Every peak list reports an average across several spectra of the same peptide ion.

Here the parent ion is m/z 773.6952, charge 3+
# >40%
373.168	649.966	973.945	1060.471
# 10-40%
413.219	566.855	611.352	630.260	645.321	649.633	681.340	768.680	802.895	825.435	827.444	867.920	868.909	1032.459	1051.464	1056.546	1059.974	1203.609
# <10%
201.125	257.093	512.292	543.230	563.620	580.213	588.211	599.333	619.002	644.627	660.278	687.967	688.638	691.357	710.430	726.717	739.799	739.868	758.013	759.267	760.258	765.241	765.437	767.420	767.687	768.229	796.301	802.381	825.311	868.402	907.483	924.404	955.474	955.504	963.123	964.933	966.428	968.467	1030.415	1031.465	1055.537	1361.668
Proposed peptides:
- SLGDPDMGWASFTEDVVVTHR [very strong]
Modifications: none; Molecular formula: C101H151N27O34S
Annotated peaks:
201.13 → b2
373.17 → b4
413.22 → y3
512.29 → y4
611.35 → y5
645.32 → y11²⁺
687.97 → y18³⁺
710.43 → y6
767.69 → precursor-H2O³⁺
802.38 → y14²⁺
825.44 → y7
867.92 → y15²⁺
964.93 → y17-H2O²⁺
973.95 → y17²⁺
1030.42 → b10
1031.47 → y18²⁺
1051.46 → y19-NH3²⁺
1055.54 → y9
1056.55 → y9+i
1059.97 → y19²⁺
1060.47 → y19²⁺+i

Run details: The sample analysed here came from Zea mays. Fragmented by CID.